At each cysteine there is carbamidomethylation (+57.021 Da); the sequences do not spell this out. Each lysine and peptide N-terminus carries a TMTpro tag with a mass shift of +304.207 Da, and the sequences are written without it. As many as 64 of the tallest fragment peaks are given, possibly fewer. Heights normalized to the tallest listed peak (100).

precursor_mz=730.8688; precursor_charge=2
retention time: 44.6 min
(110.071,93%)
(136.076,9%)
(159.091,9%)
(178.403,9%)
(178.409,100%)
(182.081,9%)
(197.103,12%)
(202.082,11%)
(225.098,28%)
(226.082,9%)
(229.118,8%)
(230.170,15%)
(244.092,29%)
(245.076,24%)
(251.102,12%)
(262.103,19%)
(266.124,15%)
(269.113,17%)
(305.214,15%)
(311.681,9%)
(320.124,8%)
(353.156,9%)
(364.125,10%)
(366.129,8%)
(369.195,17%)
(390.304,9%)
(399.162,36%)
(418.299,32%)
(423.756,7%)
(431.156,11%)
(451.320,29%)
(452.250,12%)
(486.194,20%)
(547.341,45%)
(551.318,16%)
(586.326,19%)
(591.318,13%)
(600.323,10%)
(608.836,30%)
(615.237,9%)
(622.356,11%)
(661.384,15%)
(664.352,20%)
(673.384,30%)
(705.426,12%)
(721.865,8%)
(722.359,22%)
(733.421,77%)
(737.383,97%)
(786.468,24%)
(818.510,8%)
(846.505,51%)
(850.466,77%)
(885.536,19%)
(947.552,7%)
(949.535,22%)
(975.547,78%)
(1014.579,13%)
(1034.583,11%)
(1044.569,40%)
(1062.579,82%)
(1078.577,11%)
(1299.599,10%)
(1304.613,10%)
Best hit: IEWLESHQD (99%)
Modified residues: only the fixed ones; Molecular formula: C59[13C]7H98N14[15N]2O21; Theoretical neutral mass: 1459.7268 Da; Mass error: -2.6 ppm; Bonds covered: 8 of 8; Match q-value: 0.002; Source protein: Endoplasmic reticulum chaperone BiP (HSPA5, P11021); Precursor neutral mass: 1459.723 Da; Cleavage: one end was not made by the enzyme; Order taken from the database: none
Annotated peaks:
- y2, 262.103
- y3, 399.162
- y4, 486.194
- y5, 615.237
- b1, 418.299
- b2, 547.341
- b3, 733.421
- b4, 846.505
- b5, 975.547
- b6, 1062.579
- b7++, 600.323
- b8++, 664.352
- y2-H2O, 244.092
- y2-NH3, 245.076
- b6-H2O, 1044.569
- b7-H2O++, 591.318
- a1, 390.304
- a3, 705.426
- a4, 818.510
- a5, 947.552
- a6, 1034.583
- prec-H2O++, 721.865
- prec-NH3++, 722.359
- internal SH-CO, 197.103
- internal SH, 225.098
- internal HQ, 266.124
- internal SHQ, 353.156
- imm. H, 110.071
- imm. W, 159.091
- tag ion, 305.214

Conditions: The sample is from Homo sapiens. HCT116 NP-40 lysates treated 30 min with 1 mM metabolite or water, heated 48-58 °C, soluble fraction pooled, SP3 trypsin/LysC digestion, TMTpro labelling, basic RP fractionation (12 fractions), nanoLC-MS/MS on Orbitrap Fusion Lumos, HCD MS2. Conditions of this sample: strain: HCT116; material: cell lysate; extract: soluble fraction after 48-58 °C heat gradient; multiplexed treatments: water control, O-acetyl-ADP-ribose, ADP-ribose, nicotinamide, NAD, AMP (1 mM each). Digestion was done with trypsin. Precursors were fragmented using HCD; instrument: Orbitrap Fusion Lumos.